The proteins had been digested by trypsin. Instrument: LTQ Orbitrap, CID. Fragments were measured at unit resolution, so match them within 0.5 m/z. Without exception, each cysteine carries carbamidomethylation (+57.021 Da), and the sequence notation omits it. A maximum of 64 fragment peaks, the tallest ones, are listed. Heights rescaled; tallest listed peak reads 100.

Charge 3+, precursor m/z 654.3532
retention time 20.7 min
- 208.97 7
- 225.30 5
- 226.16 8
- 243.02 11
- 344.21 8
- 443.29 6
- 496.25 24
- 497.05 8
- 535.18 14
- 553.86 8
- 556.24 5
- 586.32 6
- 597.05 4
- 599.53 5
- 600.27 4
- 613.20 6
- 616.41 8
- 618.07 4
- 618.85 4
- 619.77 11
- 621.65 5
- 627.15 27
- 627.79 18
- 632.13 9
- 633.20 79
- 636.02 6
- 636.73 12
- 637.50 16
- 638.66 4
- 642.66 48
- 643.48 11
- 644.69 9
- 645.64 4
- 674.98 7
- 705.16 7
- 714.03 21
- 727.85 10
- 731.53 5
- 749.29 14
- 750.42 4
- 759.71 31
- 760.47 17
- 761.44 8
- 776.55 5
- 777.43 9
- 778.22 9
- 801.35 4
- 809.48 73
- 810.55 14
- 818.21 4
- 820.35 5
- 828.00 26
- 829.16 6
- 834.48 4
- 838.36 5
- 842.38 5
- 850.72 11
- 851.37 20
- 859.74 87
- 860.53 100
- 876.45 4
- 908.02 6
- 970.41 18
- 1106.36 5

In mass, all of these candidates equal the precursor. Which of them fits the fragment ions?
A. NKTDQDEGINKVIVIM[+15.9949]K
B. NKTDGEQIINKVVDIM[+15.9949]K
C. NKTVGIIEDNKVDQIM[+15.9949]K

C, i.e. NKTVGIIEDNKVDQIM[+15.9949]K. For the b and y ions, the match counts are 8 for A, 10 for B and 20 for C.

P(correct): 0.99
Peak identities:
  243.02 b(2)
  344.21 b(3)
  443.29 b(4)
  496.25 y(8)++
  535.18 y(4)
  553.86 y(9)++
  613.20 b(6)
  616.41 y(16)+++
  632.13 y(5)-H2O
  633.20 y(5)-NH3
  674.98 y(11)++
  714.03 b(13)++
  749.29 y(6)
  750.42 y(6) iso1
  759.71 y(13)++
  778.22 b(14)++
  809.48 y(14)++
  834.48 b(15)++
  859.74 y(15)++
  908.02 b(16)++
  970.41 b(9)
  1106.36 y(9)